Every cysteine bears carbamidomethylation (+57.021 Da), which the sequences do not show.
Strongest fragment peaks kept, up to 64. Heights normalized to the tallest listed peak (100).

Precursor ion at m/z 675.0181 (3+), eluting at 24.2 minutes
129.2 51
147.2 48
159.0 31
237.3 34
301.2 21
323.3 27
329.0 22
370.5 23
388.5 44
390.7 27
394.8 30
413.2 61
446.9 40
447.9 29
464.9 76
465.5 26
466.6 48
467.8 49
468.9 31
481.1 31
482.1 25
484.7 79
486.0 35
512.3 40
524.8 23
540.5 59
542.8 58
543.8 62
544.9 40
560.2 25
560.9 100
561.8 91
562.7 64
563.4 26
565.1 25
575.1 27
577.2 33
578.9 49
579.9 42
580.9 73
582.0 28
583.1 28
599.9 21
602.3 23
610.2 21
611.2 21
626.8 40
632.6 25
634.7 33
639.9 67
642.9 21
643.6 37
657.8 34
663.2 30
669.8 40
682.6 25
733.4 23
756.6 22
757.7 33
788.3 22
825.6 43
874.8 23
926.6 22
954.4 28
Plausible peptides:
* CDHVAVGTGTVTHKGDIKK (confidence 99%)
Formula: C85H143N27O28S
Error: +0.4 ppm
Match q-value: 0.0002
Species: Arabidopsis thaliana
Measured neutral mass: 2022.032 Da
Order not shown by the fragments: C1-H3, V6-G7, T8-V11, H13-D16, I17-K18
Matched peaks:
129.2 51 y1-H2O
147.2 48 y1
159.0 31 none
237.3 34 none
301.2 21 none
323.3 27 none
329.0 22 none
370.5 23 none
388.5 44 y3
390.7 27 none
394.8 30 none
413.2 61 b3
446.9 40 none
447.9 29 none
464.9 76 none
465.5 26 none
466.6 48 none
467.8 49 none
468.9 31 none
481.1 31 y14^3
482.1 25 none
484.7 79 none
486.0 35 none
512.3 40 b4
524.8 23 none
540.5 59 none
542.8 58 none
543.8 62 none
544.9 40 none
560.2 25 none
560.9 100 none
561.8 91 none
562.7 64 none
563.4 26 none
565.1 25 none
575.1 27 none
577.2 33 none
578.9 49 none
579.9 42 none
580.9 73 none
582.0 28 none
583.1 28 none
599.9 21 b12^2
602.3 23 none
610.2 21 none
611.2 21 none
626.8 40 none
632.6 25 none
634.7 33 none
639.9 67 none
642.9 21 y12^2
643.6 37 none
657.8 34 none
663.2 30 none
669.8 40 none
682.6 25 none
733.4 23 none
756.6 22 y15^2
757.7 33 none
788.3 22 none
825.6 43 y7
874.8 23 y17^2 or b17^2
926.6 22 y8
954.4 28 none

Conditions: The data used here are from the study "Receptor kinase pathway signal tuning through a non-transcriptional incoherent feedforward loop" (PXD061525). The sample analysed here came from Arabidopsis thaliana. The protein sample was treated with trypsin for digestion. Mass spectrometer: Orbitrap Fusion. Fragments were measured at unit resolution, so match them within 0.5 m/z.